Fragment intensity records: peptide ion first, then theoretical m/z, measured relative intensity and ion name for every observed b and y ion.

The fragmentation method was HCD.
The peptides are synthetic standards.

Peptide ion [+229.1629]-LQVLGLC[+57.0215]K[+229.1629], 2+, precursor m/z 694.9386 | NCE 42
343.254 <74> b1
376.276 <28> y1
471.313 <100> b2
536.306 <31> y2
570.381 <38> b3
649.390 <8> y3
683.465 <16> b4
706.412 <27> y4
740.487 <19> b5
819.496 <18> y5
853.571 <5> b6
918.564 <7> y6
1013.602 <1> b7
1046.623 <4> y7

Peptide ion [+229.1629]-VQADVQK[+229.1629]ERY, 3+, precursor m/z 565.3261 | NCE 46
182.081 <4> y1
329.239 <36> b1
338.182 <14> y2
457.297 <44> b2
467.225 <4> y3
526.309 <13> y6(2+)
528.334 <18> b3
614.377 <3> b7(2+)
643.361 <100> b4
683.370 <4> y9(2+)
742.430 <12> b5
824.483 <5> y4
870.488 <10> b6
952.541 <3> y5
1051.610 <8> y6
1166.637 <4> y7
1237.674 <5> y8
1365.732 <7> y9

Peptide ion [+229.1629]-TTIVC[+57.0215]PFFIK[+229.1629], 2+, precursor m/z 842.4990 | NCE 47
331.218 <49> b1
376.276 <42> y1
432.266 <100> b2
489.360 <18> y2
545.350 <62> b3
636.428 <13> y3
644.418 <34> b4
783.497 <4> y4
804.449 <13> b5
880.549 <8> y5
1040.580 <2> y6
1048.570 <2> b7

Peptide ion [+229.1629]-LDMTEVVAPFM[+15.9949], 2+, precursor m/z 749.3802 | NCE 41
166.053 <45> y1
313.122 <57> y2
343.254 <16> b1
410.174 <45> y3
458.281 <35> b2
481.212 <7> y4
589.322 <13> b3
690.369 <16> b4
819.412 <100> b5
918.480 <50> b6
1017.549 <15> b7
1088.586 <3> b8

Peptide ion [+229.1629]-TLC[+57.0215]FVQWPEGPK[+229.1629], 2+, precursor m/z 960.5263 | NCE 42
331.218 <82> b1
376.276 <32> y1
444.302 <51> b2
473.328 <47> y2
530.350 <100> y3
604.333 <98> b3
659.393 <20> y4
751.401 <87> b4
756.445 <100> y5
850.469 <53> b5
942.525 <17> y6
978.528 <62> b6
1164.607 <8> b7

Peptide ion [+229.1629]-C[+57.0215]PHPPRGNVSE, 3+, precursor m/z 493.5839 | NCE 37
148.060 <51> y1
235.092 <44> y2
312.660 <34> b3(2+)
390.201 <100> b1
428.220 <35> y8(2+)
487.254 <18> b2
573.295 <97> b8(2+)
622.830 <30> b9(2+)
624.313 <84> b3
666.346 <9> b10(2+)
758.379 <55> y7
855.432 <91> y8

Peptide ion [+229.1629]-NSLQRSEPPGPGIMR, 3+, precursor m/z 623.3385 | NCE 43
175.119 <100> y1
287.163 <6> y5(2+)
306.159 <6> y2
344.213 <20> b1
364.200 <12> y7(2+)
412.726 <15> y8(2+)
414.748 <20> b5(2+)
419.243 <4> y3
431.245 <33> b2
522.785 <38> b7(2+)
544.329 <38> b3
571.312 <23> b8(2+)
573.318 <18> y5
619.838 <6> b9(2+)
630.339 <24> y6
648.349 <35> b10(2+)
672.388 <20> b4
696.875 <6> b11(2+)
719.385 <5> y13(2+)
725.386 <35> b12(2+)
727.392 <43> y7
781.928 <5> b13(2+)
824.445 <79> y8
1040.519 <9> y10

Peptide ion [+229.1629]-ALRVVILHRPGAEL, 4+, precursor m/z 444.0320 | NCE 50
132.102 <74> y1
285.700 <100> b3(2+)
301.207 <69> b1
335.234 <22> b4(2+)
384.768 <52> b5(2+)
414.291 <47> b2
429.957 <3> b9(3+)
441.310 <38> b6(2+)
481.315 <2> b11(3+)
497.852 <36> b7(2+)
566.382 <35> b8(2+)
570.393 <9> b3
602.364 <2> y11(2+)
642.357 <3> y6
669.461 <4> b4
768.529 <10> b5
779.416 <2> y7
881.613 <16> b6
994.697 <10> b7
1131.756 <4> b8